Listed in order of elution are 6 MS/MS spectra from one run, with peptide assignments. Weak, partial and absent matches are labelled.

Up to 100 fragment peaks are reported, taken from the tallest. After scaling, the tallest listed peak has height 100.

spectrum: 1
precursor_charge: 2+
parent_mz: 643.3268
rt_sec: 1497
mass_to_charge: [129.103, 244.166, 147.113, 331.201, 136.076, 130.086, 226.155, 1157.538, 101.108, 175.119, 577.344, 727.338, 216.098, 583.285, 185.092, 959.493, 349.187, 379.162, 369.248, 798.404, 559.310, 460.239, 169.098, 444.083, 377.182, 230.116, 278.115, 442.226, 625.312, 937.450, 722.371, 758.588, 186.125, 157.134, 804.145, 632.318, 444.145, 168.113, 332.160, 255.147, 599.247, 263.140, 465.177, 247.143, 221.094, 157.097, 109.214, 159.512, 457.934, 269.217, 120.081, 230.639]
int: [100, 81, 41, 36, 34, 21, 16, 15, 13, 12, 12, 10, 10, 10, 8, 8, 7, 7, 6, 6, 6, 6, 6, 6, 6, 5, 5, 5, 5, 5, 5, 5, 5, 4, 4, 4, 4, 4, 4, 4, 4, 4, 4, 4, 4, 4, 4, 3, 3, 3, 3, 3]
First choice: KGYTNYVESPK
Estimated confidence: almost certain
Competing matches: none in contention
Formula: C58H88N14O19
Bonds covered: 9 of 10
Annotated peaks: {"y1+": 147.113, "y2+": 244.166, "y3+": 331.201, "y4+": 460.239, "y5+": 559.310, "y6+": 722.371, "y8+": 937.450, "y10+": 1157.538, "b2+": 186.125, "b3+": 349.187, "b6+": 727.338, "y1-H2O+": 129.103, "y1-NH3+": 130.086, "y2-H2O+": 226.155, "y4-H2O+": 442.226, "b2-H2O+": 168.113, "b2-NH3+": 169.098, "b3-NH3+": 332.160, "a1+": 101.108, "int SP-CO": 157.097, "int SP": 185.092, "int TN": 216.098, "int GY": 221.094, "int YV": 263.140, "int NY": 278.115, "int NYV": 377.182, "int YTN": 379.162, "immonium Y": 136.076}

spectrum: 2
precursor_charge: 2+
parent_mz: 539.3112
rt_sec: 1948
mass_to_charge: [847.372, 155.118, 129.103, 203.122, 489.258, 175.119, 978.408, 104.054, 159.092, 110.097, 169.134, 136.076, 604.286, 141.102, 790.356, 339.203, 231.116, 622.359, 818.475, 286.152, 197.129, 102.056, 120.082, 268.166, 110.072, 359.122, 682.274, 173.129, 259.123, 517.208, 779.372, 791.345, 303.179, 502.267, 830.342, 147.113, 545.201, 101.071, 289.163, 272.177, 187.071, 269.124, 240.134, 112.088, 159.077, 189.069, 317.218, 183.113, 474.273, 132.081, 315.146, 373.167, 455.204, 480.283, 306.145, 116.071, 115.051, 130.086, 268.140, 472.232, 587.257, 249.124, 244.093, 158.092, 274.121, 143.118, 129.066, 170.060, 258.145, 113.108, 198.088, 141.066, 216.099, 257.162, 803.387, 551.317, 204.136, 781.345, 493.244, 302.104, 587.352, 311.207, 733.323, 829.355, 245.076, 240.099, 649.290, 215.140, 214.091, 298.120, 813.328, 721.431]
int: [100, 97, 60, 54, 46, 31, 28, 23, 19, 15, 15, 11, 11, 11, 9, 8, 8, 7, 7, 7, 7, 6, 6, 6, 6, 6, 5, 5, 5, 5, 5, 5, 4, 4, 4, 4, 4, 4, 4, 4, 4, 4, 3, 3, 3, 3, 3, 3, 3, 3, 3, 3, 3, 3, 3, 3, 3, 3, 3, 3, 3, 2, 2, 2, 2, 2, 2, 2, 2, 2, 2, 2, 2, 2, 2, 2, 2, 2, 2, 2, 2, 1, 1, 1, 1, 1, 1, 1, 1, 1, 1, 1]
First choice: MKPVAAYLGK
Estimated confidence: highly likely
Competing matches: none in contention
Formula: C50H84N12O12S
Bonds covered: 8 of 9
Annotated peaks: {"y1+": 147.113, "y2+": 204.136, "y3+": 317.218, "y4+": 480.283, "y5+": 551.317, "y6+": 622.359, "y7+": 721.431, "y8+": 818.475, "y1-H2O+": 129.103, "y1-NH3+": 130.086, "immonium M": 104.054, "immonium Y": 136.076}
Apparently also in the isolation window: VMGGEDWQR, charge 2, m/z 539.24; its peaks: y1+ 175.119, b2+ 231.116, y2+ 303.179, y3+ 489.258, y4+ 604.286, y6+ 790.356, y7+ 847.372, y8+ 978.408

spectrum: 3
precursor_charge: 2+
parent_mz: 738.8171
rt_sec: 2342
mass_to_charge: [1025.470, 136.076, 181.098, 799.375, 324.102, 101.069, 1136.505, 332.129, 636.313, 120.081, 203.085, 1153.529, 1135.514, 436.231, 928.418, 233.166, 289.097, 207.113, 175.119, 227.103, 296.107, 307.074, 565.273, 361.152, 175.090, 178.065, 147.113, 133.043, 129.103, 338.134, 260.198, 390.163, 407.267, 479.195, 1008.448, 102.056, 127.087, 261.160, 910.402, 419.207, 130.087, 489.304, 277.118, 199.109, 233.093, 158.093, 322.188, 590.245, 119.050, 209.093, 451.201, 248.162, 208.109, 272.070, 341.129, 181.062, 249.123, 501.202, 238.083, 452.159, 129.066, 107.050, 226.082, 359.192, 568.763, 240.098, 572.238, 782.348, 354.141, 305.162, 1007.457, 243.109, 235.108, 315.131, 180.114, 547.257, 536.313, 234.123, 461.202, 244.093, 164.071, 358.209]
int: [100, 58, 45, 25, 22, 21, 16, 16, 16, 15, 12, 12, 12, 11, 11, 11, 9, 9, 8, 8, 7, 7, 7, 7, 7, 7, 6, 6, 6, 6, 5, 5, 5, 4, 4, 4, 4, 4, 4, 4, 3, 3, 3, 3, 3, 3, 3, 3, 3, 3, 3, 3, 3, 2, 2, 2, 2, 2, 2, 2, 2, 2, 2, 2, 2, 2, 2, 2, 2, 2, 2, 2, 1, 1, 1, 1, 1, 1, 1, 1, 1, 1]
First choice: YC(cam)QPEYAENFR
Estimated confidence: almost certain
Competing matches: none in contention
Formula: C65H89N17O21S
Bonds covered: 9 of 10
Annotated peaks: {"y1+": 175.119, "y2+": 322.188, "y3+": 436.231, "y4+": 565.273, "y5+": 636.313, "y6+": 799.375, "y7+": 928.418, "y8+": 1025.470, "y9+": 1153.529, "b2+": 324.102, "b3+": 452.159, "y1-NH3+": 158.093, "y2-NH3+": 305.162, "y3-NH3+": 419.207, "y6-NH3+": 782.348, "y7-H2O+": 910.402, "y8-H2O+": 1007.457, "y8-NH3+": 1008.448, "y9-H2O+": 1135.514, "y9-NH3+": 1136.505, "a2+": 296.107, "int PE-CO": 199.109, "int YA-CO": 207.113, "int PE-H2O": 209.093, "int EN-H2O": 226.082, "int PE": 227.103, "int YA": 235.108, "int EN": 244.093, "int C(cam)Q": 289.097, "int AEN": 315.131, "int PEY": 390.163, "int PEYA": 461.202, "int PEYAE": 590.245, "immonium E": 102.056, "immonium F": 120.081, "immonium C(cam)": 133.043, "immonium Y": 136.076}

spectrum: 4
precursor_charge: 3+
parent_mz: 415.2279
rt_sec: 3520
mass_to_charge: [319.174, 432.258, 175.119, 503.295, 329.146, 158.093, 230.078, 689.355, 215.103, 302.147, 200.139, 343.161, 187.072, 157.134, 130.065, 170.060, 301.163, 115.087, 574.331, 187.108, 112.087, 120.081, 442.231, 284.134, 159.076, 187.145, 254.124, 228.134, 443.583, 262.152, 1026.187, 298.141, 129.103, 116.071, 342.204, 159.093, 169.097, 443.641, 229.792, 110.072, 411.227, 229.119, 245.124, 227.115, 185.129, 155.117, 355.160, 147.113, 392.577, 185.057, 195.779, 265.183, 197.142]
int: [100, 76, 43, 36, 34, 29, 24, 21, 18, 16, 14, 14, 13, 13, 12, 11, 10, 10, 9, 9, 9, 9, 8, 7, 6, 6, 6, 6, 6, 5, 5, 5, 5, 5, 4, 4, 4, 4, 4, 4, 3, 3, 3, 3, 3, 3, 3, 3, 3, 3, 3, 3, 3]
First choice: VDNLLDAALGSR
Estimated confidence: almost certain
Competing matches: none in contention
Formula: C52H90N16O19
Bonds covered: 10 of 11
Annotated peaks: {"y1+": 175.119, "y2+": 262.152, "y3+": 319.174, "y4+": 432.258, "y5+": 503.295, "y6+": 574.331, "y7+": 689.355, "b2+": 215.103, "b3+": 329.146, "b4+": 442.231, "y1-NH3+": 158.093, "y2-NH3+": 245.124, "y3-H2O+": 301.163, "y3-NH3+": 302.147, "a2+": 187.108, "int AL-CO": 157.134, "int DA-CO": 159.076, "int AL": 185.129, "int DA": 187.072, "int NL-CO": 200.139, "int NL": 228.134, "int LD": 229.119, "int DN": 230.078, "int LLD": 342.204, "int DNL": 343.161, "immonium R-NH3": 112.087}

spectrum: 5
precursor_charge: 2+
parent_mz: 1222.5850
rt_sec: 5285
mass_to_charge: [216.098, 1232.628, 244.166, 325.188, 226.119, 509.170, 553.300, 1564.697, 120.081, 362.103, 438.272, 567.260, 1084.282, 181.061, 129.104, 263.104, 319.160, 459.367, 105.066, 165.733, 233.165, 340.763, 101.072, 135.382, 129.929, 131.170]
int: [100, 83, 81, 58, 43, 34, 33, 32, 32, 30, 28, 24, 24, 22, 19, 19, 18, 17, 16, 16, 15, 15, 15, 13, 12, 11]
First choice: SQFDMDLFLDPQVIIDC(cam)YPK
Estimated confidence: about even
Competing matches: none in contention
Annotated peaks: {"y2+": 244.166, "y4+": 567.260, "y10+": 1232.628, "b2+": 216.098, "y1-H2O+": 129.104, "int PQV": 325.188, "int DMD": 362.103, "int PQVI": 438.272, "int FDMD": 509.170, "immonium Q": 101.072, "immonium F": 120.081}

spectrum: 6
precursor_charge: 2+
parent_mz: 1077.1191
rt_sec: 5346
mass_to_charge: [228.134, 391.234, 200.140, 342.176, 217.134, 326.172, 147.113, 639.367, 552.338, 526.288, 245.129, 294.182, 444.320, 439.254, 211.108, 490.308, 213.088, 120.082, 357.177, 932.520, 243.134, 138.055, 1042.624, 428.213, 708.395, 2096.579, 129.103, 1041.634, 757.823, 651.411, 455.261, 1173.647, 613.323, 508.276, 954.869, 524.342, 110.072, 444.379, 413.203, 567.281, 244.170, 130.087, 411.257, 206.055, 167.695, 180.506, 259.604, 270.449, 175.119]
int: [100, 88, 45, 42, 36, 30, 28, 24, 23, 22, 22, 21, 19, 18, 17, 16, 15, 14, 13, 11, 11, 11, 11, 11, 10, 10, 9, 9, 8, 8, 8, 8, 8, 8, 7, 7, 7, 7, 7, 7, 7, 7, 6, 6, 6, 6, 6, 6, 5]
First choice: NLNLEAVASLSPDLILVPFK
Estimated confidence: highly likely
Competing matches: none in contention
Formula: C100H165N23O29
Bonds covered: 8 of 19
Annotated peaks: {"y1+": 147.113, "y2+": 294.182, "y3+": 391.234, "y4+": 490.308, "y9+": 1041.634, "b2+": 228.134, "b3+": 342.176, "b4+": 455.261, "y1-H2O+": 129.103, "y1-NH3+": 130.087, "b2-NH3+": 211.108, "b5-NH3+": 567.281, "a2+": 200.140, "int PD": 213.088, "int PF-CO": 217.134, "int LE": 243.134, "int PF": 245.129, "int PDL": 326.172, "int NLE": 357.177, "int LSPD": 413.203, "int NLEA": 428.213, "int PDLI": 439.254, "int PDLIL": 552.338, "int PDLILV": 651.411, "immonium F": 120.082}

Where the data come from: Enzyme: trypsin. Recorded on Q Exactive.